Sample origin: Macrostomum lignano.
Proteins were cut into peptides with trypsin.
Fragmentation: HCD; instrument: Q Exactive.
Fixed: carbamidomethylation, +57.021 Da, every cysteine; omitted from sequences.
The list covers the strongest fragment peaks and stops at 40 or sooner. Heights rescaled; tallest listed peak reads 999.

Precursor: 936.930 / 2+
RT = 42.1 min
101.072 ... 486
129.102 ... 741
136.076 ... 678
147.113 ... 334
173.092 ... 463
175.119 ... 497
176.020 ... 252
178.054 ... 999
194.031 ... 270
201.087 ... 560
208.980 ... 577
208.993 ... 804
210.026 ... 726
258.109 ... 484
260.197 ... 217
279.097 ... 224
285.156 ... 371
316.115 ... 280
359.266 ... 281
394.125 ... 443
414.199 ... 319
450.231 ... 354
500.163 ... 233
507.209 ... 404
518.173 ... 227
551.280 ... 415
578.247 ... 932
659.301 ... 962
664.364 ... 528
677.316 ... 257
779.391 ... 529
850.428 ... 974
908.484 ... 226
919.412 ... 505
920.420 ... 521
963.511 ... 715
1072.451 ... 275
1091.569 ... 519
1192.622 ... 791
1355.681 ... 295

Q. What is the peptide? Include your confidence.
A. AEDSDYTQLAN[+0.9840]LTSTSR [0.99]

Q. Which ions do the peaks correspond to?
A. {"850.428": "y8", "1192.622": "y11", "963.511": "y9", "136.076": "immonium Y", "201.087": "b2", "779.391": "y7", "664.364": "y6", "1091.569": "y10", "175.119": "y1", "101.072": "immonium Q", "173.092": "a2", "551.280": "y5", "450.231": "y4", "1355.681": "y12", "316.115": "b3", "500.163": "b5-H2O", "518.173": "b5", "279.097": "internal-DY"}

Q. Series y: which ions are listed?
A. y1, y4, y5, y6, y7, y8, y9, y10, y11 and y12.

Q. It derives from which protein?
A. SCO-spondin (BOX15_Mlig000138g1, A0A267FNX5), residues 2199 to 2215; it is shared, with other genes numbering 2.

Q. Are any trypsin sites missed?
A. Missed sites: 0.